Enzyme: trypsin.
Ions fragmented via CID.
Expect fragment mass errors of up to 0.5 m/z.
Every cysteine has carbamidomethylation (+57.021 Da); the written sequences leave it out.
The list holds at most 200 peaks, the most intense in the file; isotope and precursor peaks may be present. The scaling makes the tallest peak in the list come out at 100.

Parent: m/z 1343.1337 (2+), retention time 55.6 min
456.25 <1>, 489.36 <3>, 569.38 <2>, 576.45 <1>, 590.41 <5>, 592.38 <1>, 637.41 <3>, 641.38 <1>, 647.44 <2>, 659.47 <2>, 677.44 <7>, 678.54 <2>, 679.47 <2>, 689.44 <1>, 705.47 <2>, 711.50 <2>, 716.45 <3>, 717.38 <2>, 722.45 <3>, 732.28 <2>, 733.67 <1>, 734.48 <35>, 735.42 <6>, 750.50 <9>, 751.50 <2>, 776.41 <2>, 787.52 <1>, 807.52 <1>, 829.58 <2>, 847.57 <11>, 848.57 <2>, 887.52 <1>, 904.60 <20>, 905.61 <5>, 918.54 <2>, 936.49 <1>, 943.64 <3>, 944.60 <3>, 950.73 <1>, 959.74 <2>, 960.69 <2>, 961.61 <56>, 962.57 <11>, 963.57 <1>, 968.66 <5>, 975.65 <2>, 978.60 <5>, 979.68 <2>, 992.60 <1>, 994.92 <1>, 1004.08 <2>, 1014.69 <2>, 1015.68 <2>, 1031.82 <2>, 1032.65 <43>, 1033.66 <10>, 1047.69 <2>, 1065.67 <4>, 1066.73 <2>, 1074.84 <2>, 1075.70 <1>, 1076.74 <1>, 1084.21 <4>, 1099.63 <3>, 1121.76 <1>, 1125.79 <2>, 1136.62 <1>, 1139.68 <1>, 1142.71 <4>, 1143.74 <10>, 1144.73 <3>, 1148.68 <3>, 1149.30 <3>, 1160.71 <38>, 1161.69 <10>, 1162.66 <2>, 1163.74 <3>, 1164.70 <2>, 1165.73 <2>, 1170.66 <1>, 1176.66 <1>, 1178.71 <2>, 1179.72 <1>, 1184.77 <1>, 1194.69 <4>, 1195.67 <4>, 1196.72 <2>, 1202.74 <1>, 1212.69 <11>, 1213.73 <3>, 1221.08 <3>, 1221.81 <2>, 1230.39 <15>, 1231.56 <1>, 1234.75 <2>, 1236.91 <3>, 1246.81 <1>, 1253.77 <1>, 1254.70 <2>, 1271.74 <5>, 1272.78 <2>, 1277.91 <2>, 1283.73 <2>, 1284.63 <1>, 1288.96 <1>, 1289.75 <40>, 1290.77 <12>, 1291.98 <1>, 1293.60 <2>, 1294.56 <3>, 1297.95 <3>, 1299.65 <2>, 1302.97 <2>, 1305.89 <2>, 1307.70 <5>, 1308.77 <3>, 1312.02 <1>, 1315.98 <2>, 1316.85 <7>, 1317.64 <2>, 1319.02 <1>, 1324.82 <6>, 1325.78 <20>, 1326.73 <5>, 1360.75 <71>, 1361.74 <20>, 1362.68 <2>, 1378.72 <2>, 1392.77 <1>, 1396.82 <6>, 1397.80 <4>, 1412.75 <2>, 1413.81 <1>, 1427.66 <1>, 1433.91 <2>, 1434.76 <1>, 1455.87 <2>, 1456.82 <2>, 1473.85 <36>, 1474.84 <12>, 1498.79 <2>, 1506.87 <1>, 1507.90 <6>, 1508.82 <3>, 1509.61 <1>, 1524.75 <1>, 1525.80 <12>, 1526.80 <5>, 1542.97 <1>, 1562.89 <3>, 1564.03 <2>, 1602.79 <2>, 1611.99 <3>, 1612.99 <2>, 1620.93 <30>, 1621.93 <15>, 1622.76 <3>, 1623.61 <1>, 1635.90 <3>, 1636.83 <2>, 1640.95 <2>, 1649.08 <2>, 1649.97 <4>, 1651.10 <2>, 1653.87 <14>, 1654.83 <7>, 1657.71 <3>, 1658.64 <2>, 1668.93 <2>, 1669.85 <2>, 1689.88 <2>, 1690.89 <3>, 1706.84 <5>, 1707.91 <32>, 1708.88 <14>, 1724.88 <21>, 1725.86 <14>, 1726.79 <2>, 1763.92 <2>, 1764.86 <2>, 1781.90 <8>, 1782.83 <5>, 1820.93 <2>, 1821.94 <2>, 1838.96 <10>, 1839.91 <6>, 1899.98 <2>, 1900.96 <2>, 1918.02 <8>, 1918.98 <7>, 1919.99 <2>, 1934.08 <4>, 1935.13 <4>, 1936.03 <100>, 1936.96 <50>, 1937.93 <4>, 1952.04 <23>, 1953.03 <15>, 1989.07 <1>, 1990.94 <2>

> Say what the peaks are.
489.36 is y4; 590.41 is y5; 677.44 is y6; 678.54 is y6 isotope; 716.45 is y7-H2O; 722.45 is a6; 734.48 is y7; 735.42 is y7 isotope; 750.50 is b6; 751.50 is b6 isotope; 847.57 is y8 or b7; 904.60 is y9; 905.61 is y9 isotope; 943.64 is y10-H2O; 961.61 is y10; 962.57 is y10 isotope; 968.66 is y19^2+; 978.60 is b8; 979.68 is b8 isotope; 1004.08 is y20^2+; 1014.69 is y11-H2O; 1015.68 is y11-H2O isotope; 1032.65 is y11; 1033.66 is y11 isotope; 1065.67 is b9; 1066.73 is b9 isotope; 1084.21 is y21^2+; 1142.71 is y12-H2O; 1143.74 is y12-NH3; 1144.73 is y12-NH3 isotope; 1148.68 is y22^2+; 1160.71 is y12; 1161.69 is y12 isotope; 1194.69 is b10-H2O; 1212.69 is b10; 1213.73 is b10 isotope; 1230.39 is y23^2+; 1271.74 is y13-H2O; 1289.75 is y13; 1290.77 is y13 isotope; 1307.70 is b11-H2O; 1308.77 is b11-H2O isotope; 1325.78 is b11; 1326.73 is b11 isotope; 1360.75 is y14; 1361.74 is y14 isotope; 1378.72 is b12-H2O; 1396.82 is b12; 1397.80 is b12 isotope; 1455.87 is y15-H2O; 1473.85 is y15; 1474.84 is y15 isotope; 1507.90 is b13-H2O; 1508.82 is b13-H2O isotope; 1525.80 is b13; 1526.80 is b13 isotope; 1620.93 is y16; 1621.93 is y16 isotope; 1635.90 is b14-H2O; 1653.87 is b14; 1654.83 is b14 isotope; 1689.88 is y17-H2O; 1690.89 is y17-NH3; 1706.84 is b15-H2O; 1707.91 is y17; 1708.88 is y17 isotope; 1724.88 is b15; 1725.86 is b15 isotope; 1781.90 is b16; 1782.83 is b16 isotope; 1838.96 is y18 or b17; 1918.02 is y19-H2O; 1934.08 is b18-H2O; 1936.03 is y19; 1936.96 is y19 isotope; 1952.04 is b18; 1953.03 is b18 isotope

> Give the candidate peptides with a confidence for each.
LLYECAPMSFIAEQAGGLGSTGQER
Certainty: 99%